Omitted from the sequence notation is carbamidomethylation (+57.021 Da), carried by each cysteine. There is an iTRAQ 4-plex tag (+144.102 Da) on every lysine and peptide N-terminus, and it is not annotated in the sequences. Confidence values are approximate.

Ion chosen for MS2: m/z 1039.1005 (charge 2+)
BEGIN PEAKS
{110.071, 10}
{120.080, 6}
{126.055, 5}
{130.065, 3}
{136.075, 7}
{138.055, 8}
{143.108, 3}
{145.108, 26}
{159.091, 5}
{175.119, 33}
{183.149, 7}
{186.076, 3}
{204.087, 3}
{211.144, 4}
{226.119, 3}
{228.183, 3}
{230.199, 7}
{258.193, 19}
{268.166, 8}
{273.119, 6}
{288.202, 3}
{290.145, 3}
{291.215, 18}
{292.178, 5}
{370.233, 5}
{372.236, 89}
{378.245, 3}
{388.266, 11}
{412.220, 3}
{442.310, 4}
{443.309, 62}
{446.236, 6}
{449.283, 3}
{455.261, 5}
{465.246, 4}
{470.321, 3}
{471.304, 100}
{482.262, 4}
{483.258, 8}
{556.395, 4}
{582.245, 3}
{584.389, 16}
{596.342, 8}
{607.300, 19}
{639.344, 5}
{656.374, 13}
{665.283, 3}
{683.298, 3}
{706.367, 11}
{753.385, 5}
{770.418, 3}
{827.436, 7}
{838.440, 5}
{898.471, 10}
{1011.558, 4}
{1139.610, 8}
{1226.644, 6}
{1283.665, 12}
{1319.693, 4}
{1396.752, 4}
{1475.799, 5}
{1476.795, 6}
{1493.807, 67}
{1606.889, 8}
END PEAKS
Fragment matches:
- 175.119: y1
- 290.145: y2
- 446.236: y4
- 656.374: y6
- 770.418: y7
- 827.436: y8
- 898.471: y9
- 1011.558: y10
- 1139.610: y12
- 1226.644: y13
- 1283.665: y14
- 1396.752: y15
- 1493.807: y16
- 1606.889: y17
- 258.193: b1
- 372.236: b2
- 471.304: b3
- 584.389: b4
- 273.119: y2-NH3
- 639.344: y6-NH3
- 753.385: y7-NH3
- 1475.799: y16-H2O
- 230.199: a1
- 443.309: a3
- 556.395: a4
- 183.149: LP-CO internal
- 211.144: LP internal
- 268.166: PLG internal
- 412.220: PLGSG internal
- 482.262: PLGVD internal
- 483.258: PLGSGA internal
- 145.108: whole tag
- 1476.795: y16-H2O isotope
Rank 1: INVLPLGSGAIAGNPLGVDR
Confidence: 0.99
Close rivals: none found
Modified residues: only the fixed ones
Elemental formula: C89[13C]3H157N26[15N]O27
Mass error: +2.5 ppm
Share of listed intensity explained: 76%
Bond coverage: 16 of 19
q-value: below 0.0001
From protein: Argininosuccinate lyase (Asl, Q91YI0)
Protein positions: 194-213
Species: Mus musculus
Precursor neutral mass: 2076.186 Da
Residues the ladder does not order: G9-A10, P15-L16, G17-V18

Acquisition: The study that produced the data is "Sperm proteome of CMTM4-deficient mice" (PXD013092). The sample analysed here came from Mus musculus. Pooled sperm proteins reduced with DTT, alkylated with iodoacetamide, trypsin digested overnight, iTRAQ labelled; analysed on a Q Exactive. Recorded for this sample: material: sperm; itraq mix: Cmtm4 knockout and wild type. Enzyme: trypsin. Source instrument: Q Exactive.